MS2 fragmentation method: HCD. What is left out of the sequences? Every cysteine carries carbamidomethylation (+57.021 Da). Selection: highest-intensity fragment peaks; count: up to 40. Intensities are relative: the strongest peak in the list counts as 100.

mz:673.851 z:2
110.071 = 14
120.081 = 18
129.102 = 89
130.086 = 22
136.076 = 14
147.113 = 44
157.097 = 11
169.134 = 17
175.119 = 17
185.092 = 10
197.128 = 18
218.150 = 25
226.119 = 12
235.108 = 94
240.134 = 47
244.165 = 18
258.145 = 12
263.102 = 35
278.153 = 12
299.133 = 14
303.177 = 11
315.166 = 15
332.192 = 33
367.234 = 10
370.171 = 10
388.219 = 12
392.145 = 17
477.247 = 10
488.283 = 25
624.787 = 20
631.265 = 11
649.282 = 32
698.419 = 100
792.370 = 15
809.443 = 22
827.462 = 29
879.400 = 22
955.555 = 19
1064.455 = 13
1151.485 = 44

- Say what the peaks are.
  698.419 is y7, 235.108 is a2, 129.102 is y1-18, 240.134 is int. EK-18, 147.113 is y1, 263.102 is b2, 332.192 is y3, 649.282 is b5, 827.462 is y8, 218.150 is y2, 488.283 is y5, 809.443 is y8-18, 130.086 is y1-17, 955.555 is y9, 120.081 is imm. F, 392.145 is b3, 315.166 is y3-17, 258.145 is int. EK, 157.097 is int. GV, 631.265 is b5-18, 367.234 is int. PLGV

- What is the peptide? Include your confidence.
  DFEKEPLGVNAK (99%)

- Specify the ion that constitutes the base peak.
  The m/z 698.419 peak is y7, meaning the last 7 residues (PLGVNAK), charge 1+.